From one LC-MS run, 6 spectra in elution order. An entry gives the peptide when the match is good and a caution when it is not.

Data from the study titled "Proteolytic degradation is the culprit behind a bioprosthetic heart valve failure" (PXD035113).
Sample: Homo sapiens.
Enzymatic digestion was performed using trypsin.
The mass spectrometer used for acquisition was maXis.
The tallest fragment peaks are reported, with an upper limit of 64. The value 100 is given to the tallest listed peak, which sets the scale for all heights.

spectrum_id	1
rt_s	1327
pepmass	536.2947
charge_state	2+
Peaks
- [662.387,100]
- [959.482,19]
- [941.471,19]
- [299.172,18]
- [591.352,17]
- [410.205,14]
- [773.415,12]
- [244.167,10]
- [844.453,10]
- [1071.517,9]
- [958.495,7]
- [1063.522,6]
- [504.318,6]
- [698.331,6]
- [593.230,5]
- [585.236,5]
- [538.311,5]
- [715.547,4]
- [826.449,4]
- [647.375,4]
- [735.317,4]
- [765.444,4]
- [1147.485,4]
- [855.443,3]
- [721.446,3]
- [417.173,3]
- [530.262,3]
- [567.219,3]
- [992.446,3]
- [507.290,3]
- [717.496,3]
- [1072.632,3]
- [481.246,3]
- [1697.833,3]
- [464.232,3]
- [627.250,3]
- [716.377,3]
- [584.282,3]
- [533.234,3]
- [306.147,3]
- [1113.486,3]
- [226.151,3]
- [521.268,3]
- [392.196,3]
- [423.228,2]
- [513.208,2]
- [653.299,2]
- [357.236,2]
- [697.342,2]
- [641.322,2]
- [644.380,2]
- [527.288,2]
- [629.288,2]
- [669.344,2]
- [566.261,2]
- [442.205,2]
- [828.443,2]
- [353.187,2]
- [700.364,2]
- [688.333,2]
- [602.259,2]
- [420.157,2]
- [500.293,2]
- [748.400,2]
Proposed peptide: LD[Dehydrated]AQASFLPK, probability 0.85
Error: -1.1 ppm
Intensity explained: 53%
Assigned peaks:
- y2, 244.167
- internal ASF, 306.147
- b4-H2O, 392.196
- b4, 410.205
- b5, 481.246
- y4, 504.318
- p-H2O++, 527.288
- y5, 591.352
- y6-H2O, 644.380
- y6, 662.387
- b7-H2O, 697.342
- y7-NH3, 773.415
- y8-NH3, 844.453
- y9-NH3, 941.471
- y9, 958.495

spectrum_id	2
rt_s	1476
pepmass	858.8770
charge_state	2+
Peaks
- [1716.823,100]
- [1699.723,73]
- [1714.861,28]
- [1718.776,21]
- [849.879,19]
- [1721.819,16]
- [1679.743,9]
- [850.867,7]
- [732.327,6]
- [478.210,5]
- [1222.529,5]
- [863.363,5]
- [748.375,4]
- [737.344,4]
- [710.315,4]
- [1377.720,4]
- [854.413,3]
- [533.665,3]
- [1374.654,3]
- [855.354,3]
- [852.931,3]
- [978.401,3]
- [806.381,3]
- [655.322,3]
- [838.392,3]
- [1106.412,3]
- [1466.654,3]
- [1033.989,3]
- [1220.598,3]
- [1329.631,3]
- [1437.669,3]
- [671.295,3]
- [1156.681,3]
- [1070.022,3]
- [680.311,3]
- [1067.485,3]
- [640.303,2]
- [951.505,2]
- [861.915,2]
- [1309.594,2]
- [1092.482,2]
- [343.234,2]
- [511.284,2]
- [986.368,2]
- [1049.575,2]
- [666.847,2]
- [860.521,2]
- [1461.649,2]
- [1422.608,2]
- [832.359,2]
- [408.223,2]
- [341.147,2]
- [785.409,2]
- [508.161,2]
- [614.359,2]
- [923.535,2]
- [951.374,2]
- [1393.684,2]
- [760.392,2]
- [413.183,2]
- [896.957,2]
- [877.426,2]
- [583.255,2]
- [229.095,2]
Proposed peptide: QQTHMLDVMQDHFS, probability 0.60
Assigned peaks:
- b3-NH3, 341.147
- b4-NH3, 478.210
- y11-H2O++, 671.295
- p-H2O++, 849.879
- y7, 863.363
- y8, 978.401
- b9-NH3, 1067.485
- y10, 1222.529

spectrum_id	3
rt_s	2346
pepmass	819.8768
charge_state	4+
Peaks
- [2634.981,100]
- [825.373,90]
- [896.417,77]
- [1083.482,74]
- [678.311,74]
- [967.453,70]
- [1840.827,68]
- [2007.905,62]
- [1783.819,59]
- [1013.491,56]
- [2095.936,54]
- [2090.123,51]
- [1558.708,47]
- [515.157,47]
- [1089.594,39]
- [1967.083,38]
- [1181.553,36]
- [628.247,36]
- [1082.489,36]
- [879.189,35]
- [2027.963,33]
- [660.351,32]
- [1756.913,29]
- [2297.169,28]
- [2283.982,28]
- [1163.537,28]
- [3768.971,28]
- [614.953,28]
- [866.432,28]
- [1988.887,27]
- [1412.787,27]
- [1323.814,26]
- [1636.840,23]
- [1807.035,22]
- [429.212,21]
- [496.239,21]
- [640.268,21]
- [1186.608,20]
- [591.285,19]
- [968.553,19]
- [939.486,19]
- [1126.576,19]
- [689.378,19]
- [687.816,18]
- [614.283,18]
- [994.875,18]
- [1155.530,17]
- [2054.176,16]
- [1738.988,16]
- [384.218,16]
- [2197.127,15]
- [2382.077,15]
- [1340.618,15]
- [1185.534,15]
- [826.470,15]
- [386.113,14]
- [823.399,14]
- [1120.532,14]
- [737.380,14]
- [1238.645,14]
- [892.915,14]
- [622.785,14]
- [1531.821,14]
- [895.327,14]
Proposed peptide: DGWH[Carbamidomethyl]SWPIAHQWPQGPSAVDAAFSWEEK, probability 0.15; or DGWHSWPIAH[Carbamidomethyl]QWPQGPSAVDAAFSWEEK, probability 0.10; or [Carbamidomethyl]-DGWHSWPIAHQWPQGPSAVDAAFSWEEK, probability 0.05; or D[Carbamidomethyl]GWHSWPIAHQWPQGPSAVDAAFSWEEK, probability 0.05
Assigned peaks, assuming the first:
- y4, 591.285
- b15+++, 614.283
- b10++, 622.785
- y5, 678.311
- y6, 825.373
- y7, 896.417
- y8, 967.453
- y9, 1082.489
- b20++, 1155.530
- y10-H2O, 1163.537
- y10, 1181.553
- b12, 1558.708
- b14, 1783.819
- b15, 1840.827
- b17-NH3, 2007.905
- b18, 2095.936

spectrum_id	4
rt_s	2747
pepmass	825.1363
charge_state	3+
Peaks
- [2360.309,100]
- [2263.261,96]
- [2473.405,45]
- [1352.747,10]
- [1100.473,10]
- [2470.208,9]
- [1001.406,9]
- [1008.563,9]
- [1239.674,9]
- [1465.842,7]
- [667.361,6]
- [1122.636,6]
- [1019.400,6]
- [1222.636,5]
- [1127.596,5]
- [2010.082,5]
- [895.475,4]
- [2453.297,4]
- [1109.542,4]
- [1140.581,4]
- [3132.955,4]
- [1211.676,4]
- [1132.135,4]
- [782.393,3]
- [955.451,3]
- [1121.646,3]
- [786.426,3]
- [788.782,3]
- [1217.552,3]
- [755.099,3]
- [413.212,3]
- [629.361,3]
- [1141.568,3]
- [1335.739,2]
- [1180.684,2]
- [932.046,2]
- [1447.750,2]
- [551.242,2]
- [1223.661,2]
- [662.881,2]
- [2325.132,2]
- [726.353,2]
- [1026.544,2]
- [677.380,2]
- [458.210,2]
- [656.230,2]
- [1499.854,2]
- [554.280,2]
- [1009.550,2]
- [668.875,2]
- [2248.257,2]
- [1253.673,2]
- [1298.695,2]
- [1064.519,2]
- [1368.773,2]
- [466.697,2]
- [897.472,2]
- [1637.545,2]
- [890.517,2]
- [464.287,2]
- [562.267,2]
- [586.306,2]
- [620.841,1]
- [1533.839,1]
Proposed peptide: IPPGVFSK[Carbamidomethyl]LENLLLLDLQHNR, probability 0.45; or IPPGVFSKLE[Carbamidomethyl]NLLLLDLQHNR, probability 0.25
Assigned peaks, assuming the first:
- b5, 464.287
- y4, 554.280
- y5, 667.361
- y6, 782.393
- y7, 895.475
- y8, 1008.563
- y9, 1121.646
- y19++, 1132.135
- a11, 1211.676
- b11-NH3, 1222.636
- b11, 1239.674
- b12-NH3, 1335.739
- b12, 1352.747
- b13, 1465.842
- y19, 2263.261
- y20, 2360.309
- p, 2473.405

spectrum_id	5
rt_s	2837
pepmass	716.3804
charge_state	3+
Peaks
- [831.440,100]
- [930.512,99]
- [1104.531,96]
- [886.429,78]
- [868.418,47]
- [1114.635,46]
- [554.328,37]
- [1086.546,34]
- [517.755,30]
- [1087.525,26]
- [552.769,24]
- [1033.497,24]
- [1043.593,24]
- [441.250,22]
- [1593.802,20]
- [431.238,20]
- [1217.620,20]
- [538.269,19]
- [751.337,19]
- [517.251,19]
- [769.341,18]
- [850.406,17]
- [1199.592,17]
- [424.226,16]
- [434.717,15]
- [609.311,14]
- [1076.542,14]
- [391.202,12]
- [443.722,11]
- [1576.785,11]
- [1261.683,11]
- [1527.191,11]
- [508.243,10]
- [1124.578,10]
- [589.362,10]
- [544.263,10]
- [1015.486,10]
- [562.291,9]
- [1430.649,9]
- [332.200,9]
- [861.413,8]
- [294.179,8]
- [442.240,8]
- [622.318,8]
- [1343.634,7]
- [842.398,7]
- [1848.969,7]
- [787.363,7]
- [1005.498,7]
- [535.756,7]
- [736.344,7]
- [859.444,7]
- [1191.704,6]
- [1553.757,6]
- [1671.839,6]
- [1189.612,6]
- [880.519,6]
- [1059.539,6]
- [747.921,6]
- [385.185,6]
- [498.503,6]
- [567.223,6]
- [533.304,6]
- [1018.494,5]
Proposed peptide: ELDRD[Carbamidomethyl]TVFALVNYIFFK, probability 0.20; or ELD[Carbamidomethyl]RDTVFALVNYIFFK, probability 0.20; or E[Carbamidomethyl]LDRDTVFALVNYIFFK, probability 0.20; or [Carbamidomethyl]-ELDRDTVFALVNYIFFK, probability 0.10
Assigned peaks, assuming the first:
- y2, 294.179
- internal FAL, 332.200
- y3-NH3, 424.226
- b7-H2O++, 434.717
- y3, 441.250
- b7++, 443.722
- b8-H2O++, 508.243
- b8++, 517.251
- internal NYIF, 538.269
- b9-NH3++, 544.263
- b9++, 552.769
- y4, 554.328
- b10++, 609.311
- b6-H2O, 769.341
- b6, 787.363
- y6, 831.440
- b7-H2O, 868.418
- b7, 886.429
- y7, 930.512
- a8, 1005.498
- b8-H2O, 1015.486
- b8, 1033.497
- y8, 1043.593
- a9, 1076.542
- b9, 1104.531
- y9, 1114.635
- b10-H2O, 1199.592
- b10, 1217.620
- y10, 1261.683
- b13-NH3, 1576.785
- b13, 1593.802

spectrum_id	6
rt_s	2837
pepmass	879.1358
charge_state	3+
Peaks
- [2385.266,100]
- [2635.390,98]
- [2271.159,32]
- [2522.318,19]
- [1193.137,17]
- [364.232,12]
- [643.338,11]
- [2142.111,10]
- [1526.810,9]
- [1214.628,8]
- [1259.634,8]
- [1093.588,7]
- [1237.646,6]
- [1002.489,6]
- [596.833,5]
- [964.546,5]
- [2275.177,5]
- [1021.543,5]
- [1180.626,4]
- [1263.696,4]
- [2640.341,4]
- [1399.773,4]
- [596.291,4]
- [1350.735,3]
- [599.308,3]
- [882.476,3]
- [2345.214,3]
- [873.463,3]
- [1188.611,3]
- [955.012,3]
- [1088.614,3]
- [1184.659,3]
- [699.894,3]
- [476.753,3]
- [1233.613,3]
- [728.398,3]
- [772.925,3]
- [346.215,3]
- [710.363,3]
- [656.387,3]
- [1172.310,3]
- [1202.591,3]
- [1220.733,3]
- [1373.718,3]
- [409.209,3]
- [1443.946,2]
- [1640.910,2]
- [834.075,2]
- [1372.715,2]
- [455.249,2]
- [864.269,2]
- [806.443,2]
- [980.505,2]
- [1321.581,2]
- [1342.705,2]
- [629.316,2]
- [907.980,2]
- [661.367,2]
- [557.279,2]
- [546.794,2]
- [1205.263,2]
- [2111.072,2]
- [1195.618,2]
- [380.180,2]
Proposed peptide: LHLETDSLALVALGALDTALYAAGSK + a sodium ion in place of a proton (+21.982 Da) (site open), probability 0.40
Assigned peaks:
- b3, 364.232
- b12++, 643.338
- b13++, 699.894
- b14++, 728.398
- p-NH3+++, 873.463
- b19-H2O++, 955.012
- b9, 1002.489
- y21++, 1021.543
- y12, 1180.626
- y24++, 1193.137
- b11, 1214.628
- y13, 1237.646
- y14, 1350.735
- b15, 1526.810
- b23, 2345.214
- y24, 2385.266
- y25, 2522.318
- p, 2635.390